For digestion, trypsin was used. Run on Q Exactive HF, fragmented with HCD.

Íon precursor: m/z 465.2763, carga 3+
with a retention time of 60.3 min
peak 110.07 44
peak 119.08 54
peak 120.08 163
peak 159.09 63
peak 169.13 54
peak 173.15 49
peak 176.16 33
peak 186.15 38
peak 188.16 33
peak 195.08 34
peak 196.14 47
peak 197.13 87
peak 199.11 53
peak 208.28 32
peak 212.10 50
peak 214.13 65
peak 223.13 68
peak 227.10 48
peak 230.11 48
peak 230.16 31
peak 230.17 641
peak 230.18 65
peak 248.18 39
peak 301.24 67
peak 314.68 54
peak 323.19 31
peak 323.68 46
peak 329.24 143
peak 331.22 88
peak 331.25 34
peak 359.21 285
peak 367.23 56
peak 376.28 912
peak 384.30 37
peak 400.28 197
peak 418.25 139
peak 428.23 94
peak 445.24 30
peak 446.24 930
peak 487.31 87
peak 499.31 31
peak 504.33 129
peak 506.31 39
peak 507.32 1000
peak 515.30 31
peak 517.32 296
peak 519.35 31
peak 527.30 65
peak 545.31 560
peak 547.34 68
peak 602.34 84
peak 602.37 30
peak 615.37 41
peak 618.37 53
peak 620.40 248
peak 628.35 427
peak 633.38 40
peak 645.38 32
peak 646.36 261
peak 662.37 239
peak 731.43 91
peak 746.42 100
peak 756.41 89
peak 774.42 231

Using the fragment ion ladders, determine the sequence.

Precursor record: m/z 465.2763 | charge 3+ | neutral mass 1392.807 Da.

y series, C-terminal end first, starting from the mass of water plus a proton (19.018):
y1 376.28: +357.26 = K(+229.16)
y2 507.32: +131.04 = M
y3 620.40: +113.08 = L/I
Final y -> MH+: 773.41 = a gap, left open

b ladder, starting at 1.007 for a proton, read from the N-terminus:
b1 359.21: +358.20 = E with the terminal +229.16
b2 446.24: +87.03 = S
b3 545.31: +99.07 = V
b4 646.36: +101.05 = T
b5 774.42: +128.06 = Q
Last b -> MH+ - H2O (whole peptide): 601.38 = a gap, left open

Peptide match [+229.1629]-ESVTQIMK[+229.1629]; calc. mass 1392.805 Da. The steps do not tell L from I, so the letters chosen there are not shown by the ladders.

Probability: 99%
Interpreted peaks:
- 212.10: int. TQ-H2O
- 230.11: int. TQ
- 230.17: tag ion
- 331.22: a(1)
- 359.21: b(1)
- 376.28: y(1)
- 418.25: a(2)
- 428.23: b(2)-H2O
- 446.24: b(2)
- 507.32: y(2)
- 517.32: a(3)
- 527.30: b(3)-H2O
- 545.31: b(3)
- 618.37: a(4)
- 620.40: y(3)
- 628.35: b(4)-H2O
- 646.36: b(4)
- 731.43: y(4)-NH3
- 746.42: a(5)
- 756.41: b(5)-H2O
- 774.42: b(5)